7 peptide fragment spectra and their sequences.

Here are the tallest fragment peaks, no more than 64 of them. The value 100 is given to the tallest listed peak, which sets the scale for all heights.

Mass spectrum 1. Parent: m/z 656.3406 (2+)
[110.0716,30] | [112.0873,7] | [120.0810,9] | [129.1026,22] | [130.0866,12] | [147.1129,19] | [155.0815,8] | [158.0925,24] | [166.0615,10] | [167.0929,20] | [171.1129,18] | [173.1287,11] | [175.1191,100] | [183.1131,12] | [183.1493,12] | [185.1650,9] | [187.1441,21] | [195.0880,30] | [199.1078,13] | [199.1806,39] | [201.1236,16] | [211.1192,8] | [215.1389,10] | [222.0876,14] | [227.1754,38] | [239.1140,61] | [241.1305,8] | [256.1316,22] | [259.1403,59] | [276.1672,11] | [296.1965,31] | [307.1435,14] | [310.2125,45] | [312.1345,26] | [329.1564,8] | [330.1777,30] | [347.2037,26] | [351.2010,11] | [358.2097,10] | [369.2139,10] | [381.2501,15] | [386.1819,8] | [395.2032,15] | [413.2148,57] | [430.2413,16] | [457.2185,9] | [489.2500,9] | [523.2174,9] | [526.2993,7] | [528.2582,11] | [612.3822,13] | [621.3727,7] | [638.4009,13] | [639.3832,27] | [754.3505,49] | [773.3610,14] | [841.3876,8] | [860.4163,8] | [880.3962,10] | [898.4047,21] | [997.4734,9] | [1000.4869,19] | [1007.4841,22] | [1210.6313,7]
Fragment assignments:
mz,ion
147.1129,y1
307.1435,y2
523.2174,y4
773.3610,y6
1000.4869,y9
1210.6313,y11
199.1078,b2
369.2139,b4
129.1026,y1-H2O
130.0866,y1-NH3
351.2010,b4-H2O
171.1129,a2
110.0716,imm(H)
Peptide call: TPLGGIHLSEC[Carbamidomethyl]K - 90%
Cleavages seen: 8 of 11
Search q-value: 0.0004
Residues whose order the peaks leave open: G5-I6, H7-L8, S9-E10

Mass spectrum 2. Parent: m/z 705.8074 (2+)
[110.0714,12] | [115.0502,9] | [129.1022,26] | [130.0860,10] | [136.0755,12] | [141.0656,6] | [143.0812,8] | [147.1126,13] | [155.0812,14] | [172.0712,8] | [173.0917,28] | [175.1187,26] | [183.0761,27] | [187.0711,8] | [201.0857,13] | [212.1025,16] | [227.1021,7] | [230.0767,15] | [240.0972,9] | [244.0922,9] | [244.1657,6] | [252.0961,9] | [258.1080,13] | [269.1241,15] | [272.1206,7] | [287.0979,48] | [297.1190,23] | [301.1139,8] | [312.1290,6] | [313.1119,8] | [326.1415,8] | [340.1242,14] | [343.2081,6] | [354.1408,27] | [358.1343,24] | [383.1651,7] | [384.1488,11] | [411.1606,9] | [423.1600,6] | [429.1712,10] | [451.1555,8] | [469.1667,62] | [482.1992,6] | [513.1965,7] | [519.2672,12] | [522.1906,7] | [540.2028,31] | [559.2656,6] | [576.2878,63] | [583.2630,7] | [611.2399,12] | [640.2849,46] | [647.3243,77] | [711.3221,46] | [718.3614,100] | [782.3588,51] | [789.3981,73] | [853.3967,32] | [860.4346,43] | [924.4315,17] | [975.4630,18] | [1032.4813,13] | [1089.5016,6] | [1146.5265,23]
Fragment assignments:
mz,ion
175.1187,y1
583.2630,y5
640.2849,y6
711.3221,y7
782.3588,y8
853.3967,y9
924.4315,y10
201.0857,b2
258.1080,b3
519.2672,y5-CH4SO
576.2878,y6-CH4SO
647.3243,y7-CH4SO
718.3614,y8-CH4SO
789.3981,y9-CH4SO
860.4346,y10-CH4SO
975.4630,y11-CH4SO
1032.4813,y12-CH4SO
1089.5016,y13-CH4SO
1146.5265,y14-CH4SO
183.0761,b2-H2O
240.0972,b3-H2O
297.1190,b4-H2O
354.1408,b5-H2O
469.1667,b6-H2O
540.2028,b7-H2O
611.2399,b8-H2O
173.0917,a2
172.0712,internal-GGG
230.0767,internal-GGD
244.0922,internal-GDA
287.0979,internal-GGGD
301.1139,internal-GGDA
Peptide call: EAGGGDAAAAGGGFM[Oxidation]R - 99%
Cleavages seen: 9 of 15
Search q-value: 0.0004
Residues whose order the peaks leave open: E1-A2, G4-D6, G12-M15

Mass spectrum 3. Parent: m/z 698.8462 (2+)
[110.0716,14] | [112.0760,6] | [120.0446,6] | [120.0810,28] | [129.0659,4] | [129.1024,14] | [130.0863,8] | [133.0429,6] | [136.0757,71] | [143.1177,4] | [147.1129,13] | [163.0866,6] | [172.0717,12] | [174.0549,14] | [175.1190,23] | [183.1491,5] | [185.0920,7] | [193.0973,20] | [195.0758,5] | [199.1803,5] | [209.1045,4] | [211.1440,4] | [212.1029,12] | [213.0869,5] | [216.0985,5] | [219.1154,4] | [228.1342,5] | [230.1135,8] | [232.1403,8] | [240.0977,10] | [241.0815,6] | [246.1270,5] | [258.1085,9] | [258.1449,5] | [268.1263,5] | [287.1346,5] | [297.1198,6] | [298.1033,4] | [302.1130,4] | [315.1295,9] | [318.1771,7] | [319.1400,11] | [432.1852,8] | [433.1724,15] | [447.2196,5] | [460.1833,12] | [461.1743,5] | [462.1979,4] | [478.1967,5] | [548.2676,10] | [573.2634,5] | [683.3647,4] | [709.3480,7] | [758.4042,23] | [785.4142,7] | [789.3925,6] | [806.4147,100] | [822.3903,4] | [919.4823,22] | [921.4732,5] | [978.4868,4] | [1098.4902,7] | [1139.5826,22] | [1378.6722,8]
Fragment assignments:
mz,ion
175.1190,y1
806.4147,y7
1139.5826,y10
258.1085,b2
315.1295,b3
478.1967,b4
789.3925,y7-NH3
240.0977,b2-H2O
241.0815,b2-NH3
297.1198,b3-H2O
298.1033,b3-NH3
460.1833,b4-H2O
573.2634,b5-H2O
230.1135,a2
287.1346,a3
183.1491,internal-IP-CO
185.0920,internal-PS
211.1440,internal-IP
462.1979,internal-PSNY
136.0757,imm(Y)
Peptide call: QEGYIPSNYVAR - 90%
Cleavages seen: 5 of 11
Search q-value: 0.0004
Residues whose order the peaks leave open: Q1-E2, P6-A11

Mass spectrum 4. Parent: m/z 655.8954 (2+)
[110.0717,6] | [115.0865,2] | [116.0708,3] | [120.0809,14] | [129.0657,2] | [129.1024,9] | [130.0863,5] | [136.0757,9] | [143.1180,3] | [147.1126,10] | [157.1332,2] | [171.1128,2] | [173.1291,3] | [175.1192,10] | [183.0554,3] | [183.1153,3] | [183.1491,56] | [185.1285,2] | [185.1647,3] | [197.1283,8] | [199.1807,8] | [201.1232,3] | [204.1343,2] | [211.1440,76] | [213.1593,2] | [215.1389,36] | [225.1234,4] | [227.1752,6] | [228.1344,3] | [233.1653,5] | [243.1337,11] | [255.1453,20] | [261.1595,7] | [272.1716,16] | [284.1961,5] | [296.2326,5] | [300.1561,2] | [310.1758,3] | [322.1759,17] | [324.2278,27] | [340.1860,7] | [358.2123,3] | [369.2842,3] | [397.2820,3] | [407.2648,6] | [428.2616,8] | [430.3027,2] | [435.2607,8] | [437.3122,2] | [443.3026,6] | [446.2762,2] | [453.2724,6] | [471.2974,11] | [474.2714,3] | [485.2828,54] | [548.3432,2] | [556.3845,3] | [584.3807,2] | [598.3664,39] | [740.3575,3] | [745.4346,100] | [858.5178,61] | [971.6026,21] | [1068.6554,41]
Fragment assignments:
mz,ion
175.1192,y1
272.1716,y2
428.2616,y4
485.2828,y5
598.3664,y6
745.4346,y7
858.5178,y8
971.6026,y9
1068.6554,y10
243.1337,b2
340.1860,b3
453.2724,b4
255.1453,y2-NH3
225.1234,b2-H2O
322.1759,b3-H2O
435.2607,b4-H2O
548.3432,b5-H2O
215.1389,a2
143.1180,internal-IG-CO
171.1128,internal-IG
183.1491,internal-LP-CO
197.1283,internal-VP
199.1807,internal-LI-CO
211.1440,internal-LP
227.1752,internal-LI
228.1344,internal-IGG
233.1653,internal-IF-CO
261.1595,internal-IF
324.2278,internal-LPL
437.3122,internal-LPLI
471.2974,internal-PLIF
584.3807,internal-PLIFI
120.0809,imm(F)
Peptide call: ELPLIFIGGVPR - 99%
Cleavages seen: 9 of 11
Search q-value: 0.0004
Residues whose order the peaks leave open: E1-L2, G9-V10

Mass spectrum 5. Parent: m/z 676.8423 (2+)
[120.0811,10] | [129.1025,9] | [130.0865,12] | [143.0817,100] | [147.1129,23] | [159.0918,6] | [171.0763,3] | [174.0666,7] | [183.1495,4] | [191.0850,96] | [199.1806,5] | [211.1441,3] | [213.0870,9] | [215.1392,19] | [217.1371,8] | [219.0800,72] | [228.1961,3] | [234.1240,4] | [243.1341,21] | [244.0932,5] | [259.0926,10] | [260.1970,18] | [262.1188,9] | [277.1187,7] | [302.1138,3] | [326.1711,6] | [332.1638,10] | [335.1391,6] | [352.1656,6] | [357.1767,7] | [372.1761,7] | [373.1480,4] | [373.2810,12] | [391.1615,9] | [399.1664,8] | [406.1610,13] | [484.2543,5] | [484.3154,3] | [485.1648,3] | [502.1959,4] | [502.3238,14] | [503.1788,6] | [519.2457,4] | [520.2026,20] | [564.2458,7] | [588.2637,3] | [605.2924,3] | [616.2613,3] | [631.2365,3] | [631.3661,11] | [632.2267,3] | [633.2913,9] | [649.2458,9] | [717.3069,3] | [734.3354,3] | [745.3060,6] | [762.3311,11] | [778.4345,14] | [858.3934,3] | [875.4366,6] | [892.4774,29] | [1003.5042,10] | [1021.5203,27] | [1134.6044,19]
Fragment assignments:
mz,ion
147.1129,y1
260.1970,y2
373.2810,y3
502.3238,y4
631.3661,y5
778.4345,y6
892.4774,y7
1021.5203,y8
1134.6044,y9
219.0800,b2
332.1638,b3
129.1025,y1-H2O
130.0865,y1-NH3
484.3154,y4-H2O
1003.5042,y8-H2O
191.0850,a2
215.1392,internal-LE-CO
234.1240,internal-NF-CO
243.1341,internal-LE
244.0932,internal-EN
259.0926,internal-EE
262.1188,internal-NF
277.1187,internal-FE
357.1767,internal-LEN
372.1761,internal-EEI
373.1480,internal-ENF-H2O
391.1615,internal-ENF
406.1610,internal-FEE
519.2457,internal-FEEI
520.2026,internal-ENFE
120.0811,imm(F)
Peptide call: SMLENFEEIIK - 99%
Cleavages seen: 9 of 10
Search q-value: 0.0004
Residues whose order the peaks leave open: S1-M2

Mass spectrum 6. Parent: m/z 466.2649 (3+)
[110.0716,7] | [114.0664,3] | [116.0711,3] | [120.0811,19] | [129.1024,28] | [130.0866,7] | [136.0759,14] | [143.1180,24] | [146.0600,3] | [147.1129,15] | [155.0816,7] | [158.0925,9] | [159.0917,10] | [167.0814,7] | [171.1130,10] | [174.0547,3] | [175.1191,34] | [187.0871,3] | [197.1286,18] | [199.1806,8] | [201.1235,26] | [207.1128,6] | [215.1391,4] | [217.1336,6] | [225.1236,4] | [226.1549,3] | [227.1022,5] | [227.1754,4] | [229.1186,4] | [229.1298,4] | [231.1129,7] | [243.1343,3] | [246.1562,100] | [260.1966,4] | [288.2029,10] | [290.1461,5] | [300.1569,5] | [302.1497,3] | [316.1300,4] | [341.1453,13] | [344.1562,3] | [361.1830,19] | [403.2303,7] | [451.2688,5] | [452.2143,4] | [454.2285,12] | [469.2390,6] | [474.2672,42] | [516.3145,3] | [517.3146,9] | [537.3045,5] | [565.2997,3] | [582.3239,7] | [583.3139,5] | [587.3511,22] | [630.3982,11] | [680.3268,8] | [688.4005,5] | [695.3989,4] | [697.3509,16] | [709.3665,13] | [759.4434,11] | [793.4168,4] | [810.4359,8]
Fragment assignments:
mz,ion
175.1191,y1
246.1562,y2
361.1830,y3
474.2672,y4
587.3511,y5
229.1186,b2
583.3139,b5
697.3509,b6
810.4359,b7
158.0925,y1-NH3
229.1298,y2-NH3
344.1562,y3-NH3
565.2997,b5-H2O
680.3268,b6-NH3
793.4168,b7-NH3
201.1235,a2
199.1806,internal-LL-CO
226.1549,internal-KP
227.1022,internal-PE
227.1754,internal-LL
300.1569,internal-LDA
341.1453,internal-PEN
454.2285,internal-PENL
469.2390,internal-KPEN
Peptide call: DIKPENLLLDAR - 99%
Cleavages seen: 8 of 11
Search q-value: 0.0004
Residues whose order the peaks leave open: D1-I2, K3-E5

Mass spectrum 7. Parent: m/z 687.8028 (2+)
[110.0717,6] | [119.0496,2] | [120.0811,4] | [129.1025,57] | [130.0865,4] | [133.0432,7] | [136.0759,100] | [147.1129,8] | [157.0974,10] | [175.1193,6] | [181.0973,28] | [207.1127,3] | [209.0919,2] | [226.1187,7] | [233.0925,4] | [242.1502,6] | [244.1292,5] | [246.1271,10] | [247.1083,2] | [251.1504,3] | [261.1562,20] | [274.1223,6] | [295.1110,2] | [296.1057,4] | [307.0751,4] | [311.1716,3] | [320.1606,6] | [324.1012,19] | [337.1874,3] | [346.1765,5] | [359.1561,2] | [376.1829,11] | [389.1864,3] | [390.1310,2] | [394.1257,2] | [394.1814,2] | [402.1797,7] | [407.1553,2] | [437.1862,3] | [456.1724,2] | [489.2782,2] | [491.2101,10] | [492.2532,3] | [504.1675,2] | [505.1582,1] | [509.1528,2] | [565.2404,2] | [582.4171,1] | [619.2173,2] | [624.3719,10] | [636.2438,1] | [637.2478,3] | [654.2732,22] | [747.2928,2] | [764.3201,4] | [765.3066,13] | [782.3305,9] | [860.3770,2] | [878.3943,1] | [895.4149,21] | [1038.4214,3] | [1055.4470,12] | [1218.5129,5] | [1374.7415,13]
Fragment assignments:
mz,ion
147.1129,y1
261.1562,y2
376.1829,y3
491.2101,y4
654.2732,y5
782.3305,y6
895.4149,y7
1055.4470,y8
1218.5129,y9
157.0974,b2
320.1606,b3
130.0865,y1-NH3
244.1292,y2-NH3
359.1561,y3-NH3
637.2478,y5-NH3
764.3201,y6-H2O
765.3066,y6-NH3
878.3943,y7-NH3
1038.4214,y8-NH3
129.1025,a2
242.1502,internal-LQ
246.1271,internal-C[Carbamidomethyl]L-CO
274.1223,internal-C[Carbamidomethyl]L
296.1057,internal-YC[Carbamidomethyl]-CO
324.1012,internal-YC[Carbamidomethyl]
394.1257,internal-YDD
402.1797,internal-C[Carbamidomethyl]LQ
407.1553,internal-QYD
437.1862,internal-YC[Carbamidomethyl]L
565.2404,internal-YC[Carbamidomethyl]LQ
133.0432,imm(C(cam))
136.0759,imm(Y)
Peptide call: GVYC[Carbamidomethyl]LQYDDNK - 99%
Cleavages seen: 9 of 10
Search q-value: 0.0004
Residues whose order the peaks leave open: G1-V2

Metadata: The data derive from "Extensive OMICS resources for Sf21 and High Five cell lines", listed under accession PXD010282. Species listed for the study: Spodoptera frugiperda and Trichoplusia ni. Proteins were subjected to digestion with trypsin. Charge deconvolution was applied to those fragments whose charge was readable.